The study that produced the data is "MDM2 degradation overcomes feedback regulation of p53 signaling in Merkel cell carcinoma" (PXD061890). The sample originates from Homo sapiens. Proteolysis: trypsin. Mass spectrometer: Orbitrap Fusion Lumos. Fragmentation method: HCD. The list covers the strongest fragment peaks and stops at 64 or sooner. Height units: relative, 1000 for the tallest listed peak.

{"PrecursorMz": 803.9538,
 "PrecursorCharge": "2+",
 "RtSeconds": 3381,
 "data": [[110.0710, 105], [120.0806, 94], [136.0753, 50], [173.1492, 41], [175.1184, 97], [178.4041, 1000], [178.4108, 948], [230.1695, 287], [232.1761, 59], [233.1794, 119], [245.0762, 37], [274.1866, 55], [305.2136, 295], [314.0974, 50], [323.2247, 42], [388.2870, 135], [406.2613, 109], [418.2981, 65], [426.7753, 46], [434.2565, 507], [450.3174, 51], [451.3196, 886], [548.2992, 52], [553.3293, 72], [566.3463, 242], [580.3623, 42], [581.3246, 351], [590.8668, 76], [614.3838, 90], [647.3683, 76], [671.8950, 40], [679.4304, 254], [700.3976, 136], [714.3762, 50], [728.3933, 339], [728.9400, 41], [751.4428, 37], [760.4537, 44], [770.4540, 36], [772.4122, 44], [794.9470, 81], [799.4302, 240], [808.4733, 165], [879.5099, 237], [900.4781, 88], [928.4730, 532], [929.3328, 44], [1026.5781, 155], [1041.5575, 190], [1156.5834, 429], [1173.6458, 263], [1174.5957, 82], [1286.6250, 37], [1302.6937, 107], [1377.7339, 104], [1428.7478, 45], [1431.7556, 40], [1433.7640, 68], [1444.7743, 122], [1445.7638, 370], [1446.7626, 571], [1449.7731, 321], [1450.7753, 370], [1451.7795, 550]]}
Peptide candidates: {"[TMTpro]-EFFAELDK[TMTpro]": 0.99}
PTMs: a TMTpro tag on the N-terminus and a TMTpro tag on K8
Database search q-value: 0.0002
Source protein: AF4/FMR2 family member 4 (AFF4, Q9UHB7)
Species: Homo sapiens
Annotated peaks: 451.3196 = y1 | 566.3463 = y2 | 679.4304 = y3 | 808.4733 = y4 | 879.5099 = y5 | 1026.5781 = y6 | 1173.6458 = y7 | 434.2565 = b1 | 581.3246 = b2 | 728.3933 = b3 | 799.4302 = b4 | 928.4730 = b5 | 1041.5575 = b6 | 1156.5834 = b7 | 406.2613 = a1 | 553.3293 = a2 | 700.3976 = a3 | 900.4781 = a5 | 794.9470 = p-H2O++ | 120.0806 = imm F | 305.2136 = tag ion